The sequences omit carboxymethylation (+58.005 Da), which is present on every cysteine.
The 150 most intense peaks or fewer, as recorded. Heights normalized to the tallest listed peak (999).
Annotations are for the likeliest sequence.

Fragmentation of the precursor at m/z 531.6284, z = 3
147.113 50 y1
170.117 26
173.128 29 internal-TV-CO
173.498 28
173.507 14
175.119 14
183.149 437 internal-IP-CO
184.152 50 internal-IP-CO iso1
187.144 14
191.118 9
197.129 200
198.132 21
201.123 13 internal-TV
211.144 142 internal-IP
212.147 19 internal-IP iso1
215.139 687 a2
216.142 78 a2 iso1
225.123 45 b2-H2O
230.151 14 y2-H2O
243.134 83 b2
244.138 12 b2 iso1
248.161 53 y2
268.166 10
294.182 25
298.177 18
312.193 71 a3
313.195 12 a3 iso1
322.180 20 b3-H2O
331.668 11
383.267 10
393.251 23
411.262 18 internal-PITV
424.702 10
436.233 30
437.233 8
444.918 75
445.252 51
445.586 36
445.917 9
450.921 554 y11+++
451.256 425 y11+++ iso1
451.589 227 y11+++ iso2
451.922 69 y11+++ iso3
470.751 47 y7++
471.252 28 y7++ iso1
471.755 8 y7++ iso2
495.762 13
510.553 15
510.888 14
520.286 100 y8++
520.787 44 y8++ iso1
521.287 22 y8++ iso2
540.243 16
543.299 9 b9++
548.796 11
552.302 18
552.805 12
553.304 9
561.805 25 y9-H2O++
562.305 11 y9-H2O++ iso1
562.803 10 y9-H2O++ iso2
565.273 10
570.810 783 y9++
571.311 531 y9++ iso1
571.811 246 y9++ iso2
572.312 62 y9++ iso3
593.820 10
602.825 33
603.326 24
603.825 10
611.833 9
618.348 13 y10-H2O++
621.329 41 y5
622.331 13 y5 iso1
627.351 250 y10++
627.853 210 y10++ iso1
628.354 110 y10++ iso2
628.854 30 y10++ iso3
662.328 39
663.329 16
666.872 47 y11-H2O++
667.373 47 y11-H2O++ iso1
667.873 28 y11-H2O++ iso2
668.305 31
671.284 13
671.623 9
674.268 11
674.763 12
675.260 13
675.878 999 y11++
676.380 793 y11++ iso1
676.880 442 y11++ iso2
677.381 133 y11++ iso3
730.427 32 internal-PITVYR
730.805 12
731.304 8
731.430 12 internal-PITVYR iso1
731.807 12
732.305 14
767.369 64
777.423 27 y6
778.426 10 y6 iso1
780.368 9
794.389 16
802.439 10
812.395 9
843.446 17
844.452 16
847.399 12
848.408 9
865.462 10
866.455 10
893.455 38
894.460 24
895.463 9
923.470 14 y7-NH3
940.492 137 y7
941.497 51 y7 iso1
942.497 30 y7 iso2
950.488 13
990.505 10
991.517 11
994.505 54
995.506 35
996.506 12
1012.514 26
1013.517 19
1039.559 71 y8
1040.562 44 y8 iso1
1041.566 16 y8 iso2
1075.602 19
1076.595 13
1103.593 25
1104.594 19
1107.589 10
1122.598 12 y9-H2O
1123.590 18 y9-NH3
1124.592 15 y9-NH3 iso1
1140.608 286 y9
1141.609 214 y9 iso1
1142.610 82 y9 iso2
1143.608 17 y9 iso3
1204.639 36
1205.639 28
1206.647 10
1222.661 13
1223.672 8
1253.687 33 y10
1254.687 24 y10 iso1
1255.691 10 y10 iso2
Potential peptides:
  EIPITVYRP[Oxidation]M[Oxidation]ITK	0.75
Neutral mass: 1591.863 Da

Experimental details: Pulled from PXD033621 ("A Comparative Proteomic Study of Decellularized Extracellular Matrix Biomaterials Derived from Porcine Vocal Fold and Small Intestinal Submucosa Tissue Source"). Sampled organism(s): Sus scrofa. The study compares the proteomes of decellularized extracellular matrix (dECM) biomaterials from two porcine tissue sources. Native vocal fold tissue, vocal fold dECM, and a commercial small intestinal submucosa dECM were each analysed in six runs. Experimental condition: material: small intestinal submucosa; treatment: decellularized (commercial). The proteins underwent trypsin digestion. The experiment used Orbitrap Fusion as its mass spectrometer.